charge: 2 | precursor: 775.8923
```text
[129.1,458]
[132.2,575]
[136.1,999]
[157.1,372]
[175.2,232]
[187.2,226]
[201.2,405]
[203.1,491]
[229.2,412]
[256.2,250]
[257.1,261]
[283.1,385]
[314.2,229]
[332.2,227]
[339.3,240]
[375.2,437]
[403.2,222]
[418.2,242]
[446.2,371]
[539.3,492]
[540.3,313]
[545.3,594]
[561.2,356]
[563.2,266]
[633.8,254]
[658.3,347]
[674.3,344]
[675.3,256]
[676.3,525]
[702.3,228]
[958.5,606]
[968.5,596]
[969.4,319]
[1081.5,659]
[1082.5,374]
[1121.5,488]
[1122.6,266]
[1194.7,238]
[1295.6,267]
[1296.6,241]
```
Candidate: GVVTLLSDYEVC[+125.0477]K (0.99)
PTMs: N-ethylmaleimide on C12 | Theoretical neutral mass: 1549.7698 Da | Precursor mass error: +0.2 ppm | Bond coverage: 6 of 12 | Precursor neutral mass: 1549.770 Da | Residues the ladder does not order: G1-V2, S7-V11, C12-K13
Peak annotations:
  129.1 a2+
  136.1 immonium Y
  157.1 b2+
  256.2 b3+
  339.3 b4-H2O+
  375.2 y2+
  968.5 y7+
  969.4 y7+ iso1
  1081.5 y8+
  1082.5 y8+ iso1
  1194.7 y9+
  1295.6 y10+
  1296.6 y10+ iso1

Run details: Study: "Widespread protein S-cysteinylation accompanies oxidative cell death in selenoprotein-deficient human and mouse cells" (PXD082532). Species listed for the study: Homo sapiens and Mus musculus. Sample details: extract: in-gel tryptic digest. Peptides were generated by digestion with trypsin. Precursors were fragmented using HCD; instrument: Orbitrap Fusion Lumos. The fragment scans are low resolution (about ±0.5 m/z).